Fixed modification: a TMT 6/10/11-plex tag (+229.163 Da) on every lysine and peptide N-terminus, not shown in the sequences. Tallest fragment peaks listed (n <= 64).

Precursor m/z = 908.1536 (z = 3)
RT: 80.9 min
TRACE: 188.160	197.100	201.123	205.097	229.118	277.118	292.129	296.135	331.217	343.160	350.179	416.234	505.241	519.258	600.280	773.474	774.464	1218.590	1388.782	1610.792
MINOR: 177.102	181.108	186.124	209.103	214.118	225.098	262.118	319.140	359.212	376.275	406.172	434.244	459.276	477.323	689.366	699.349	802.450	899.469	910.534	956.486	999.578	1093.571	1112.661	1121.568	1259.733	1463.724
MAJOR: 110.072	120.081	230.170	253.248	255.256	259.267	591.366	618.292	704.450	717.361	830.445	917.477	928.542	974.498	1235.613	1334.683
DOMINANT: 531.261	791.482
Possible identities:
  EGN[Deamidated]SVLSGFNVEFLAHSLNTK [very strong]
Formula: C116[13C]8H194N28[15N]2O38 | Calculated monoisotopic mass: 2721.4379 Da | Bond coverage: 20 of 20 | Neutral mass: 2721.439 Da
Peak identities: 376.275: y1, 477.323: y2, 591.366: y3, 704.450: y4, 791.482: y5, 928.542: y6, 999.578: y7, 1112.661: y8, 1259.733: y9, 1388.782: y10, 359.212: b1, 416.234: b2, 531.261: b3, 618.292: b4, 717.361: b5, 830.445: b6, 917.477: b7, 974.498: b8, 1121.568: b9, 1235.613: b10, 1334.683: b11, 1463.724: b12, 1610.792: b13, 773.474: y5-H2O, 910.534: y6-H2O, 600.280: b4-H2O, 699.349: b5-H2O, 899.469: b7-H2O, 956.486: b8-H2O, 1218.590: b10-NH3, 331.217: a1, 689.366: a5, 802.450: a6, 1093.571: a9, 177.102: int GF-CO, 181.108: int AH-CO, 186.124: int NV-CO, 201.123: int LS, 205.097: int GF, 209.103: int AH, 214.118: int NV, 225.098: int HS, 229.118: int VE, 262.118: int FN, 277.118: int EF, 292.129: int SGF, 296.135: int AHS, 319.140: int GFN, 343.160: int NVE, 406.172: int SGFN, 110.072: immonium H, 120.081: immonium F, 230.170: intact tag

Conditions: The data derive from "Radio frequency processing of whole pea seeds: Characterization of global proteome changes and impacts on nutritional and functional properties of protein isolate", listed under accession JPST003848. Source organism: Lathyrus oleraceus subsp. oleraceus. Experimental condition: material: seed protein isolate. Digestion was done with trypsin. These spectra were measured on Q Exactive.